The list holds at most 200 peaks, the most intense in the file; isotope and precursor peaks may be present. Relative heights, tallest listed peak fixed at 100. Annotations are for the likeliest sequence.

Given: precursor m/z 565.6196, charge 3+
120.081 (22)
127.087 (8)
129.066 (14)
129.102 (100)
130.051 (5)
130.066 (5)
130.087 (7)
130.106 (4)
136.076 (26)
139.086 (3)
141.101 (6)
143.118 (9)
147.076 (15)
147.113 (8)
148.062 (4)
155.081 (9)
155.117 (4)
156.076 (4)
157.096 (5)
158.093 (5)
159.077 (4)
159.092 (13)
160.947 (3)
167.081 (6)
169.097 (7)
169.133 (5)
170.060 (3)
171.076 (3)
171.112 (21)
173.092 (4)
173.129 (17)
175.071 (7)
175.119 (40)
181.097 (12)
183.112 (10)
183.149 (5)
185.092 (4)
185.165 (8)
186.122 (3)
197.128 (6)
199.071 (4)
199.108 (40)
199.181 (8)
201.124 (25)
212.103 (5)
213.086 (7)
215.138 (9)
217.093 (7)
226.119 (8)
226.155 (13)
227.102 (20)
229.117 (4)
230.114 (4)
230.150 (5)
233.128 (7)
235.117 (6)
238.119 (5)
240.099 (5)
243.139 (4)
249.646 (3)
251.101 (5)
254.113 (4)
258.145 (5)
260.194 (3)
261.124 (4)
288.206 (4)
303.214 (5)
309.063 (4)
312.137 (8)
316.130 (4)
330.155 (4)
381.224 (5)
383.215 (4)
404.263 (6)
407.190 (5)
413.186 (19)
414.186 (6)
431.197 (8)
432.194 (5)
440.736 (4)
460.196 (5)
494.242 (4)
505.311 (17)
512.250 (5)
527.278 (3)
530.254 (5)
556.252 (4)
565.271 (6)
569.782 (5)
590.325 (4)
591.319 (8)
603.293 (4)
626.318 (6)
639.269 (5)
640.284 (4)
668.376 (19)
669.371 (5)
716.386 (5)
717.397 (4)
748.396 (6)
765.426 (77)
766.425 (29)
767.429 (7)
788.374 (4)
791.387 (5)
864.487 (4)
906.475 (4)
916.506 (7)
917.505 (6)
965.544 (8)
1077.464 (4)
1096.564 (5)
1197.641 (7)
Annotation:
765.426 y6
175.119 y1
766.425 y6 M+1
136.076 Y immonium
668.376 y5
505.311 y4
147.076 a2
965.544 y8
431.197 internal PTMT
1197.641 y10
175.071 b2
767.429 y6 M+2
748.396 y6-NH3
404.263 y3
1096.564 y9
158.093 y1-NH3
303.214 y2
383.215 y6++
864.487 y7
254.113 b3-H2O
Hits:
1) SSPEPTMTVPYTTKR (99%)
Modifications: none
Formula: C73H119N19O25S
Precursor error: +1.4 ppm
Source protein: Probable alanine aminotransferase, mitochondrial (IFM60648_07949, A0ABQ1ASC8)

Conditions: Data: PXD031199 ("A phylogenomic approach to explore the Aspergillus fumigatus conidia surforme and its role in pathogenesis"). Peptides were produced with trypsin as the protease. Spectra from Q Exactive HF.